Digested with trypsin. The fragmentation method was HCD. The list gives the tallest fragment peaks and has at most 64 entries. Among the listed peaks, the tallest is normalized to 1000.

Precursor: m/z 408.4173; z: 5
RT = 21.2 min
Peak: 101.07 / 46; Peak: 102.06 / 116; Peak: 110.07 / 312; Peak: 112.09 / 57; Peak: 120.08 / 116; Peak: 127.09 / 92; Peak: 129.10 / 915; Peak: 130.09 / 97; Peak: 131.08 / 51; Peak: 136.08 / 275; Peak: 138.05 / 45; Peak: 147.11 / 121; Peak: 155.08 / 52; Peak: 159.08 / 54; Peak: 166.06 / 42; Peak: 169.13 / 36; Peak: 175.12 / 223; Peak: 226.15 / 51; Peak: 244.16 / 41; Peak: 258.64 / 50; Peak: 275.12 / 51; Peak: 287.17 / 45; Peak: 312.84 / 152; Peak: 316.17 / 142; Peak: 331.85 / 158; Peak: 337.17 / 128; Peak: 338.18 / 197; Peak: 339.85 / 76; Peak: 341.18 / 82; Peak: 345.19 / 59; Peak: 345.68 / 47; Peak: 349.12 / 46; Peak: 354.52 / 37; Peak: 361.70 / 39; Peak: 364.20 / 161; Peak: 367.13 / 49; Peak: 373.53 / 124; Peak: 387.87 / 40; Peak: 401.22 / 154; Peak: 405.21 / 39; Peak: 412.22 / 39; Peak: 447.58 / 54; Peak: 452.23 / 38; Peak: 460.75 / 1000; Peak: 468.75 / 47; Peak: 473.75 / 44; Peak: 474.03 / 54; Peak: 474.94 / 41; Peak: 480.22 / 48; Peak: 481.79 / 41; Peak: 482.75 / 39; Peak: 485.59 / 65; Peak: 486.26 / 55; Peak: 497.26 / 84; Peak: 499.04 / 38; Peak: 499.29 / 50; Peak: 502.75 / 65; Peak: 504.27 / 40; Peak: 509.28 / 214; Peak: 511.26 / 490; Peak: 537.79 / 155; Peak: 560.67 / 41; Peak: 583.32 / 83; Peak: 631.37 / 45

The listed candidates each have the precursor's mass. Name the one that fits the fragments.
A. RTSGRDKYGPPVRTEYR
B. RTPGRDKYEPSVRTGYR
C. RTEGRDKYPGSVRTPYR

The answer is RTSGRDKYGPPVRTEYR, option A.

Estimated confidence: very high
Peak labels:
102.06 imm E
112.09 imm R-NH3
127.09 internal GP-CO
136.08 imm Y
155.08 internal GP
175.12 y1
337.17 b6 2+
338.18 y2
339.85 y8 3+
341.18 b9 3+
345.19 b3
373.53 b10 3+
401.22 b7 2+
412.22 y6 2+
460.75 y7 2+
473.75 b8-H2O 2+
482.75 b8 2+
502.75 b9-NH3 2+
509.28 y8 2+
511.26 b9 2+
537.79 y9 2+
583.32 internal PVRTE